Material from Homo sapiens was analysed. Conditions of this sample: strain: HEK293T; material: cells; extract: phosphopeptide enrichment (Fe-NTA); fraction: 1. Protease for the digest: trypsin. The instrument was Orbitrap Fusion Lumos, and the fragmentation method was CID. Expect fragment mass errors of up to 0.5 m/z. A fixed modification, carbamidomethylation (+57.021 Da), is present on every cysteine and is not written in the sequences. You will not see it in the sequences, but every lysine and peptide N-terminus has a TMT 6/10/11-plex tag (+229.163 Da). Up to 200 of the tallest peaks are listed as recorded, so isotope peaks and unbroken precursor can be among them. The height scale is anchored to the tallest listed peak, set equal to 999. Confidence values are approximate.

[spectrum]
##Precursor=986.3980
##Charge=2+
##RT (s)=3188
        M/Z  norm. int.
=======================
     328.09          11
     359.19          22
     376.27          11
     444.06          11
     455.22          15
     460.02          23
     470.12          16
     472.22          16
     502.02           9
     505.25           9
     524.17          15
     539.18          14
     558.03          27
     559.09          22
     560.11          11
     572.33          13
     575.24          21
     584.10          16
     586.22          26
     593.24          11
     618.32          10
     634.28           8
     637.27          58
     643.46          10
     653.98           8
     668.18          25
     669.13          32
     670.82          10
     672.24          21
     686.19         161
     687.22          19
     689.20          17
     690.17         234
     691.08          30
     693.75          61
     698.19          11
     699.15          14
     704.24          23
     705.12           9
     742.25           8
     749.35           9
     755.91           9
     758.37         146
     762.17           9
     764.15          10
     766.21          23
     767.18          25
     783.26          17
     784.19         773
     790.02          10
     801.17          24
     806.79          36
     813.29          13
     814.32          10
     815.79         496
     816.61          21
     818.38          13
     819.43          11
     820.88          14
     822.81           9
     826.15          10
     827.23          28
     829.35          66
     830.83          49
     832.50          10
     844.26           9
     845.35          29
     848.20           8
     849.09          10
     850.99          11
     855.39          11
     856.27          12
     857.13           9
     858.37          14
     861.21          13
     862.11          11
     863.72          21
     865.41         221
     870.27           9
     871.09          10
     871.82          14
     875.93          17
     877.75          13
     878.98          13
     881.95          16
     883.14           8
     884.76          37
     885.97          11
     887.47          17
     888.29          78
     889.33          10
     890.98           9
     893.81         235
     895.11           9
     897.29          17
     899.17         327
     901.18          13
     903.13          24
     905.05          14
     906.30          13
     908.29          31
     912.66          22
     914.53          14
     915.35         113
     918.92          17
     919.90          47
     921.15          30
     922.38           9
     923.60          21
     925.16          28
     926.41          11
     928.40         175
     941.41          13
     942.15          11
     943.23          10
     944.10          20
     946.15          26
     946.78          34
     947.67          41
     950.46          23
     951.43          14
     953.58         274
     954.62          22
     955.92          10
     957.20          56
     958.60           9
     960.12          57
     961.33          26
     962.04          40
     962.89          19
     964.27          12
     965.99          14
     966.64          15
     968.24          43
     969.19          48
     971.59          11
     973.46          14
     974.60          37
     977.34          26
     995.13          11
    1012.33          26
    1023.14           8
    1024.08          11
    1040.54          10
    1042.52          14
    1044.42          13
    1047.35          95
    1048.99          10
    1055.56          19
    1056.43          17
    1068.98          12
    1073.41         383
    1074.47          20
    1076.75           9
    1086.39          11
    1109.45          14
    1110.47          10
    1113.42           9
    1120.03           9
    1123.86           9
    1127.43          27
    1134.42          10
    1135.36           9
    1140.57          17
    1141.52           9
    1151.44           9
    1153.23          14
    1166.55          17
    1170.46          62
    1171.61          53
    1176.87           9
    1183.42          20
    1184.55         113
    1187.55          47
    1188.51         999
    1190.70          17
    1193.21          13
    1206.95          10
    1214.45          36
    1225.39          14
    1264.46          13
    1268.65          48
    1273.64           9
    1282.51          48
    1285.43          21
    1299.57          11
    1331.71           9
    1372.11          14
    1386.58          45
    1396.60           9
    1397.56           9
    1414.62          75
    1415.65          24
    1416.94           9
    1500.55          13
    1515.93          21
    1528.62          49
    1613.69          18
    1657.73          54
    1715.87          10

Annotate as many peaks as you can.
558.03 → y4+
784.19 → y6+
899.17 → y7+
1012.33 → y8+
1127.43 → y9+
1214.45 → y10+
359.19 → b1+
586.22 → b3+
758.37 → b5+
845.35 → b6+
1073.41 → b8+
1188.51 → b9+
1285.43 → b10+
1414.62 → b11+
1528.62 → b12+
1657.73 → b13+
460.02 → y4-H3PO4+
669.13 → y5-H2O+
686.19 → y6-H3PO4+
766.21 → y6-H2O+
767.18 → y6-NH3+
801.17 → y7-H3PO4+
1170.46 → b9-H2O+
977.34 → precursor-H2O++
1074.47 → b8+ 13C
1415.65 → b11+ 13C

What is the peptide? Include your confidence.
ELNGDSDLDPENES[Phospho]E, very strong

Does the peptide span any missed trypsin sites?
There are none.